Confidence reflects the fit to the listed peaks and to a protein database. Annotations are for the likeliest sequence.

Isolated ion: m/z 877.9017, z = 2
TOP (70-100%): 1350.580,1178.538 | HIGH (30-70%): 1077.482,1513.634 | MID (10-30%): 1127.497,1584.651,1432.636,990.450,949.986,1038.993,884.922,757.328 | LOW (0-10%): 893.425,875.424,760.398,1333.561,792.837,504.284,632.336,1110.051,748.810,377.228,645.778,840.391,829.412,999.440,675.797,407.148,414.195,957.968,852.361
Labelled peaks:
1350.580 → y11
1178.538 → y10
1077.482 → y9
1513.634 → y12
1584.651 → y13
990.450 → y8
757.328 → y12(2+)
875.424 → y7
760.398 → y6
1333.561 → y11-NH3
792.837 → y13(2+)
504.284 → y4
632.336 → y5
748.810 → y12-NH3(2+)
840.391 → y14-H2O(2+)
675.797 → y11(2+)
Potential peptides:
  GLAYD(+57.02)TSDDQQDITR (90%)
PTMs: carbamidomethylation on D5
Monoisotopic mass: 1753.7755 Da
Precursor error: +7.6 ppm
Share of listed intensity explained: 75%
Cleavages seen: 10 of 14
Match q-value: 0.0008
Observed mass: 1753.789 Da
Order not fixed by the main ion series: G1-L2, D12-R15

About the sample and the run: The sample was prepared from Arabidopsis thaliana. Sample conditions: material: rosette leaf, StrepTactin affinity eluate. The proteins underwent trypsin digestion. The data come from Q Exactive.